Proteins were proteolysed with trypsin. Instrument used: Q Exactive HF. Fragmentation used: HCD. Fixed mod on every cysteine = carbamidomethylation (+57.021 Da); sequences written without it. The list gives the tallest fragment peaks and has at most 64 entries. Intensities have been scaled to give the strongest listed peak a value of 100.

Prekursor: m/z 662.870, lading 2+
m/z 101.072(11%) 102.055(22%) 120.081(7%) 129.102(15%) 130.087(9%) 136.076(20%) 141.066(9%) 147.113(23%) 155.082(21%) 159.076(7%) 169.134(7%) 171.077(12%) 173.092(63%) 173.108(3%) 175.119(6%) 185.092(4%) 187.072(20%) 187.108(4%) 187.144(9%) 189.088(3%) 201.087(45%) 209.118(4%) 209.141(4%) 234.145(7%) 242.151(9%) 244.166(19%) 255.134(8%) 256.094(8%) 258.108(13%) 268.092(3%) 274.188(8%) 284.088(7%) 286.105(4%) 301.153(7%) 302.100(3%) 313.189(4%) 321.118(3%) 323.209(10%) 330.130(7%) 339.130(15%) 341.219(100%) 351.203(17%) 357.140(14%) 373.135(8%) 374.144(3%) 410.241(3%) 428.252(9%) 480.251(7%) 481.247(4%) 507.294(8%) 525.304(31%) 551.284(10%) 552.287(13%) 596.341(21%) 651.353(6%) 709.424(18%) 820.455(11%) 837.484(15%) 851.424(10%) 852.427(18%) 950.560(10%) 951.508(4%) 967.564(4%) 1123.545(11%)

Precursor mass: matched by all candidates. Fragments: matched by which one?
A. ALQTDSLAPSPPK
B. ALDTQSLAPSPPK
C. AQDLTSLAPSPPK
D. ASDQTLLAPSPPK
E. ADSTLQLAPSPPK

E. Looking at matched b and y ions, we get 8 for A, 7 for B, 7 for C, 8 for D and 10 for E.

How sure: probable
Peak assignments: y3 341.219; y5 525.304; y1 147.113; y6 596.341; b2 187.072; y2 244.166; y7 709.424; y1-H2O 129.102; y8 837.484; b4-H2O 357.140; y8-NH3 820.455; Q immonium 101.072; y3-H2O 323.209; y9 950.560; y4 428.252; y1-NH3 130.087; b3-H2O 256.094; y5-H2O 507.294; a2 159.076; internal-QLA 313.189; y4-H2O 410.241
Probably co-isolated: AEGDVSNVAEGFK [z=2] - b2 201.087; b3 258.108; y3 351.203; b4 373.135; y5 551.284; y8 851.424